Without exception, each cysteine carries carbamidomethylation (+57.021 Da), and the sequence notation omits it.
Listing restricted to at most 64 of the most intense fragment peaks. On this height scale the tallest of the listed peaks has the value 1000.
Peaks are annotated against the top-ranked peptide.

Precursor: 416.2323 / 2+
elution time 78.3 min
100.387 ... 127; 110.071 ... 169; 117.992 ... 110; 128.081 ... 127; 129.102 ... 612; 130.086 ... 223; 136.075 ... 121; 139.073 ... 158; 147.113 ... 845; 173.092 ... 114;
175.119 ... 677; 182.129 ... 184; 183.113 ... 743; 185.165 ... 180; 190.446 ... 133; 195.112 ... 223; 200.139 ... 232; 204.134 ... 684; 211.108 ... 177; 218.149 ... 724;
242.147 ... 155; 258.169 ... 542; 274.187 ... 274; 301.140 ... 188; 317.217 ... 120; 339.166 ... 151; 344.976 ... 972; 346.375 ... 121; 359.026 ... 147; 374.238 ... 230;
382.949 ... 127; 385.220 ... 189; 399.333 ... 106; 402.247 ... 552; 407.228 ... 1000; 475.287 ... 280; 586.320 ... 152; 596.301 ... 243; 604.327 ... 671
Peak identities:
- y1-H2O, 129.102
- y1-NH3, 130.086
- y1, 147.113
- a2, 200.139
- b2-NH3, 211.108
- y2, 218.149
- y3, 317.217
- b3-H2O, 339.166
- y4, 374.238
- p-H2O++, 407.228
- y5, 475.287
- y6-H2O, 586.320
- b6-H2O, 596.301
- y6, 604.327
Leading candidate: QVETGVAK
How sure: firm
Could also be: none
Calculated mass: 830.4498 Da | Error: +0.3 ppm | Species: Homo sapiens | Neutral mass: 830.450 Da

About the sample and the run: This one is from Homo sapiens. Protein digestion was performed with trypsin. The method of fragmentation was HCD.